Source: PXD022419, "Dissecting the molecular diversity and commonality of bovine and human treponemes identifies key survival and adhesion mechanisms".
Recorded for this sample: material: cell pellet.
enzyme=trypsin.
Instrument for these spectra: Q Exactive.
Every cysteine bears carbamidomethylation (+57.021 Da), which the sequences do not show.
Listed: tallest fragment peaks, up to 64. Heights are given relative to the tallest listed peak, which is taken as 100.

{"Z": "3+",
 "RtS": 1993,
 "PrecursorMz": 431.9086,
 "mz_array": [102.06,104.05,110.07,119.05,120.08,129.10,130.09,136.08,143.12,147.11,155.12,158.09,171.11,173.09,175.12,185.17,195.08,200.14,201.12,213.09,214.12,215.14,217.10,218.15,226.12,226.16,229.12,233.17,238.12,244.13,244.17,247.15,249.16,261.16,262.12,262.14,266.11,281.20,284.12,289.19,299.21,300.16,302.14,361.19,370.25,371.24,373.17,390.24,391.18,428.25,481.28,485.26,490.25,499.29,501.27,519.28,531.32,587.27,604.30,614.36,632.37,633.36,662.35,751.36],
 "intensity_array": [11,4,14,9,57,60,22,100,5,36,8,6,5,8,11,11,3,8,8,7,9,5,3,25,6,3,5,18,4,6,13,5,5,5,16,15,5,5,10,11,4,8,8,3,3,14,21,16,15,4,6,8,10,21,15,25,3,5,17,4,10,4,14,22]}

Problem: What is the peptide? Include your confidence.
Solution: KAVEAYIETAAK (99%)

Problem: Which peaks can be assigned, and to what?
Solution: {"imm. Y": 136.08, "y1-H2O": 129.10, "y1": 147.11, "y5": 519.28, "y2": 218.15, "y1-NH3": 130.09, "int. ETAA": 373.17, "b5": 499.29, "y4": 390.24, "y5-H2O": 501.27, "b6": 662.35, "imm. E": 102.06, "y3": 289.19, "y6": 632.37, "int. ETA-H2O": 284.12, "int. ETA": 302.14, "b2": 200.14, "int. TA": 173.09, "y2-NH3": 201.12, "int. AVE": 300.16, "int. TAA": 244.13, "int. TAA-H2O": 226.12, "b5-H2O": 481.28, "b3-H2O": 281.20, "int. AV-CO": 143.12, "int. VE": 229.12, "int. AV": 171.11, "b3": 299.21, "b4": 428.25}